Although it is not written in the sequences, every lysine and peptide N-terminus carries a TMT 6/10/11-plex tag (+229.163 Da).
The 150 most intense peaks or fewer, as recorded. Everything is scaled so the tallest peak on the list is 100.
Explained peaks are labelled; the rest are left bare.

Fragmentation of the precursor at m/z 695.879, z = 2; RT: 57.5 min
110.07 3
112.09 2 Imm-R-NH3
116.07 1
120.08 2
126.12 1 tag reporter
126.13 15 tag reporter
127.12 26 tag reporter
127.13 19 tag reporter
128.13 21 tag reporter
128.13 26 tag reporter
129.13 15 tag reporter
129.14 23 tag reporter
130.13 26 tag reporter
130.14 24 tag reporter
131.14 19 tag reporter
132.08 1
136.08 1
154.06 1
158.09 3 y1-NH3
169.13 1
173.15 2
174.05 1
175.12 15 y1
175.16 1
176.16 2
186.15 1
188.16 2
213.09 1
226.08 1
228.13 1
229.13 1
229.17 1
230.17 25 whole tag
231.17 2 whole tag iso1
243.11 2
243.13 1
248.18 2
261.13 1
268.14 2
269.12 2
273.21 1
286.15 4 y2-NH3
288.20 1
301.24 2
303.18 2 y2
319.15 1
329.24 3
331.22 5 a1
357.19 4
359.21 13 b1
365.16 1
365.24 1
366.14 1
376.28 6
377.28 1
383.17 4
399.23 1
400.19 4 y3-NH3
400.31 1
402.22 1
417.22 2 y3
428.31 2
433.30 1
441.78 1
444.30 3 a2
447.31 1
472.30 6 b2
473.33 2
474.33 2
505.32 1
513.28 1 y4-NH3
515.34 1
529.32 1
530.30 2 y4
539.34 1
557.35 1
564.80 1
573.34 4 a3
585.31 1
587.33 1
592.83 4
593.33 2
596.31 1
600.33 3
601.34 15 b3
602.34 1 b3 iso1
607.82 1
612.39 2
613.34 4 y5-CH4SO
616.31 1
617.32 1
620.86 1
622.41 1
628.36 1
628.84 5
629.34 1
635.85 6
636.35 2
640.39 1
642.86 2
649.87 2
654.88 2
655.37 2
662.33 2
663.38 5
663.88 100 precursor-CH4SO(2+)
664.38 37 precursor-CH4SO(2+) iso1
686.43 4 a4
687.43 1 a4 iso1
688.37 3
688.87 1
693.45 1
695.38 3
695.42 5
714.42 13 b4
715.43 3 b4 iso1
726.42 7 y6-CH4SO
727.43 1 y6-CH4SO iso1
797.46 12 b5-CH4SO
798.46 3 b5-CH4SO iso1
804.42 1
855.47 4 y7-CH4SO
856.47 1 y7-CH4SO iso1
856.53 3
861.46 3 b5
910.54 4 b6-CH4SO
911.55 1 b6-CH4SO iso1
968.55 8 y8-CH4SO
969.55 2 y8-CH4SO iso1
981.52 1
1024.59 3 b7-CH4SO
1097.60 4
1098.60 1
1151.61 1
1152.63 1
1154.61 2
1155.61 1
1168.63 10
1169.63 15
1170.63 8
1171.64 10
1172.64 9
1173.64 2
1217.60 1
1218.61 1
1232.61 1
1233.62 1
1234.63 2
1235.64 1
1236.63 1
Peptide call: ELELM[+15.9949]INQR (0.99)
Modifications: oxidation on M5 | Formula: C56[13C]4H104N15[15N]O19S | Explained intensity: 71% | Backbone bonds with an ion: 8 of 8 | Protein: Protein phosphatase 1 regulatory subunit 3A (PPP1R3A, A0A5F5Q4B8) | Residues: 353-361 | Protein's organism: Equus caballus | Order not shown by the fragments: none

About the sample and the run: Sample origin: Equus caballus. The sample: strain: Warmblood; material: gluteus medius muscle; mixed groups: myofibrillar myopathy and control horses in one TMT10 set; extract: RIPA buffer protein extract, tryptic peptides. Enzyme: trypsin. Instrument | Q Exactive HF.